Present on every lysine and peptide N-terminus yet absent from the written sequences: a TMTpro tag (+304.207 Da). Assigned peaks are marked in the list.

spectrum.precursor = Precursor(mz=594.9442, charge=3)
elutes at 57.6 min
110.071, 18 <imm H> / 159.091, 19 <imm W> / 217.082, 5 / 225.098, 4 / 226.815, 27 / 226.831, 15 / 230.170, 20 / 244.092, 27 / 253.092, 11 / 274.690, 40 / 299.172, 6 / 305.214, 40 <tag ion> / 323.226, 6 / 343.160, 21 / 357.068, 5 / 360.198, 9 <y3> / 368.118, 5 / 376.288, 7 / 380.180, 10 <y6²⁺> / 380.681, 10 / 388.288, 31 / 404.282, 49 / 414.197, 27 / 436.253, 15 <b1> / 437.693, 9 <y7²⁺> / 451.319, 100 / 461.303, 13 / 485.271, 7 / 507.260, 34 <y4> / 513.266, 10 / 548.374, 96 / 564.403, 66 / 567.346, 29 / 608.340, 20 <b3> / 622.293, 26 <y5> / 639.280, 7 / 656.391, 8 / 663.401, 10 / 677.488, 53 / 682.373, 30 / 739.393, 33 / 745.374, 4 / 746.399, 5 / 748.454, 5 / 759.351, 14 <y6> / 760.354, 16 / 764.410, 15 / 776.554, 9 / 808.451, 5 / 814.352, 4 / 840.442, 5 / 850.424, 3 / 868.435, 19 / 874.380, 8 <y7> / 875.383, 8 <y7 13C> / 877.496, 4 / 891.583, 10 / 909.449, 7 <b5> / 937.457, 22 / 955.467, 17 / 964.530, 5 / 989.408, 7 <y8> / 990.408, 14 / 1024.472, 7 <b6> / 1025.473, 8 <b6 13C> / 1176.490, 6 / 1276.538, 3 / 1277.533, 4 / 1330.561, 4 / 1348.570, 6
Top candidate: MATWDDHDFGQR
Match confidence: very high
Competing matches: -
Mods: only the fixed ones
Calculated mass: 1781.8116 Da
Precursor error: -0.5 ppm
Bond coverage: 8 of 11
Precursor neutral mass: 1781.811 Da
Termini: one end was not made by the enzyme
Order taken from the database: A2-T3, G10-R12

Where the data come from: Protease for the digest: trypsin. Acquisition instrument: Orbitrap Fusion Lumos.